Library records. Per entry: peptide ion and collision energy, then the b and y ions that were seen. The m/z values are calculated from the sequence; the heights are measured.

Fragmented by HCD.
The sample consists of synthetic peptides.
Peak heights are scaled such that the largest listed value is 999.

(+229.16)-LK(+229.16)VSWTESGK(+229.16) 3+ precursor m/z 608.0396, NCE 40
217.152	10	y2(2+)
260.668	20	y3(2+)
343.254	390	b1
350.760	689	b2(2+)
376.276	320	y1
400.294	430	b3(2+)
433.297	529	y2
443.810	919	b4(2+)
520.329	999	y3
536.850	310	b5(2+)
587.373	300	b6(2+)
649.372	619	y4
651.895	300	b7(2+)
695.411	100	b8(2+)
700.512	280	b2
723.922	50	b9(2+)
740.432	220	y9(2+)
750.419	739	y5
799.581	140	b3
886.613	170	b4
936.499	270	y6
1023.531	430	y7
1072.692	50	b5
1122.599	180	y8
1173.740	40	b6
1302.782	60	b7
1389.814	20	b8
1446.836	20	b9
1479.857	10	y9

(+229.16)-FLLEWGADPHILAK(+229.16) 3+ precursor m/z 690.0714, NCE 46
224.160	30	y2(2+)
376.276	490	y1
377.239	639	b1
405.774	40	y5(2+)
447.313	669	y2
490.323	699	b2
560.397	999	y3
603.407	480	b3
673.481	470	y4
732.449	709	b4
810.540	40	y5
846.488	80	y13(2+)
907.593	30	y6
918.529	90	b5
975.550	140	b6
1046.587	40	b7
1161.614	180	b8

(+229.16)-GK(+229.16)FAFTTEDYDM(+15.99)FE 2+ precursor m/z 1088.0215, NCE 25
287.192	20	b1
295.129	90	y2
442.164	130	y3
557.191	70	y4
606.363	50	b7(2+)
644.450	50	b2
670.884	150	b8(2+)
720.255	90	y5
728.398	779	b9(2+)
791.518	60	b3
809.930	190	b10(2+)
835.281	20	y6
862.555	100	b4
867.443	999	b11(2+)
940.961	599	b12(2+)
964.324	20	y7
1009.624	100	b5
1014.495	380	b13(2+)
1110.671	60	b6
1166.419	20	y9
1211.719	40	b7
1340.761	50	b8
1455.788	50	b9
1618.852	20	b10
1733.879	10	b11

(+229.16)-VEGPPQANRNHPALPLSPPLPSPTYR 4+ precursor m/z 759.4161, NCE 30
175.119	10	y1
329.239	10	b1
360.687	50	y6(2+)
458.281	30	b2
465.756	30	y8(2+)
477.255	50	b11(3+)
509.606	20	b12(3+)
514.282	999	y9(2+)
533.285	280	b13(3+)
536.283	30	y4
557.798	40	y10(2+)
570.979	350	b14(3+)
603.330	40	b15(3+)
623.315	20	y5
641.025	70	b16(3+)
646.849	20	b10(2+)
662.867	40	y12(2+)
670.036	100	b17(3+)
702.387	90	b18(3+)
715.379	280	b11(2+)
719.409	10	y13(2+)
720.367	340	y6
734.738	10	b19(3+)
763.905	10	b12(2+)
772.432	40	b20(3+)
799.423	180	b13(2+)
833.452	50	y7
855.966	589	b14(2+)
904.492	20	b15(2+)
930.504	340	y8
961.034	180	b16(2+)
1004.550	280	b17(2+)
1027.557	350	y9
1114.589	130	y10
1158.145	20	b20(2+)
1227.673	30	y11
1324.726	90	y12
1429.750	10	b11

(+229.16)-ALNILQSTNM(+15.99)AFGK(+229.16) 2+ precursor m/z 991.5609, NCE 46
301.207	649	b1
376.276	110	y1
414.291	420	b2
433.297	210	y2
528.334	999	b3
580.366	120	y3
641.418	320	b4
651.403	80	y4
754.502	140	b5
882.561	70	b6
969.593	20	b7

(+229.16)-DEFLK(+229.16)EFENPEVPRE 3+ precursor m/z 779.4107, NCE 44
148.060	82	y1
304.162	112	y2
345.197	999	b1
401.214	652	y3
474.240	948	b2
500.283	622	y4
546.329	571	b5(2+)
610.850	816	b6(2+)
621.308	887	b3
629.325	102	y5
684.384	377	b7(2+)
726.378	560	y6
734.392	469	b4
748.906	408	b8(2+)
805.927	662	b9(2+)
840.421	438	y7
918.975	122	b11(2+)
969.464	102	y8
1116.532	326	y9
1245.575	122	y10

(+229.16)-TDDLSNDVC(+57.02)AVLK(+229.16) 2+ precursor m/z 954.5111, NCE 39
331.218	160	b1
376.276	679	y1
446.245	430	b2
489.360	509	y2
561.272	999	b3
588.428	210	y3
659.465	200	y4
674.356	180	b4
761.388	110	b5
819.496	230	y5
875.431	100	b6
918.564	210	y6
990.458	659	b7
1033.591	40	y7
1089.526	180	b8
1147.634	70	y8
1234.666	110	y9
1249.557	150	b9
1320.594	160	b10
1347.750	70	y10
1419.662	120	b11
1462.777	30	y11
1532.746	50	b12

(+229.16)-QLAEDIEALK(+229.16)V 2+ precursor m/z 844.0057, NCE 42
358.229	999	b1
471.313	430	b2
475.344	360	y2
542.350	250	b3
588.428	190	y3
659.465	230	y4
671.393	170	b4
786.419	819	b5
788.508	130	y5
899.504	170	b6
901.592	130	y6
1016.619	50	y7
1028.546	280	b7
1099.583	200	b8
1145.661	30	y8
1212.667	100	b9
1216.699	50	y9
1329.783	40	y10

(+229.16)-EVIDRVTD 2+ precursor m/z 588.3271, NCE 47
134.045	70	y1
235.092	160	y2
359.213	749	b1
421.750	150	b5(2+)
458.281	999	b2
490.262	490	y4
571.365	400	b3
605.289	70	y5
686.392	559	b4
718.373	130	y6
817.441	180	y7

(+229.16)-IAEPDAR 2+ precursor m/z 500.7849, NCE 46
175.119	480	y1
246.156	999	y2
343.254	200	b1
414.291	220	b2
458.236	90	y4
543.334	220	b3
658.315	30	y6
755.414	70	b5

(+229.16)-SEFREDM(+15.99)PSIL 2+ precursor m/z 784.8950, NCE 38
132.102	20	y1
245.186	40	y2
317.202	50	b1
429.271	40	y4
439.732	40	b5(2+)
446.245	150	b2
488.742	20	y8(2+)
497.246	999	b6(2+)
570.763	60	b7(2+)
593.313	60	b3
619.290	10	b8(2+)
662.806	110	b9(2+)
719.348	40	b10(2+)
749.414	10	b4
878.457	10	b5
993.484	120	b6
1140.519	10	b7

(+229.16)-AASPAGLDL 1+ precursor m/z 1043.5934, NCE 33
247.129	40	y2
301.207	320	b1
372.244	569	b2
417.234	10	y4
459.276	999	b3
556.329	30	b4
585.324	260	y6
627.366	260	b5
672.356	60	y7
684.388	310	b6
797.472	200	b7
912.499	400	b8

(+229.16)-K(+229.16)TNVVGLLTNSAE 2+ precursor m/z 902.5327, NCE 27
148.060	60	y1
219.098	50	y2
306.130	70	y3
420.173	80	y4
521.220	150	y5
529.342	220	b6(2+)
585.884	799	b7(2+)
587.428	80	b1
634.304	90	y6
642.426	999	b8(2+)
688.476	20	b2
692.950	709	b9(2+)
747.388	10	y7
749.971	609	b10(2+)
793.488	819	b11(2+)
802.519	50	b3
804.410	60	y8
829.006	500	b12(2+)
901.587	130	b4
903.478	70	y9
1000.656	230	b5
1057.677	60	b6
1170.761	160	b7
1283.845	140	b8
1384.893	40	b9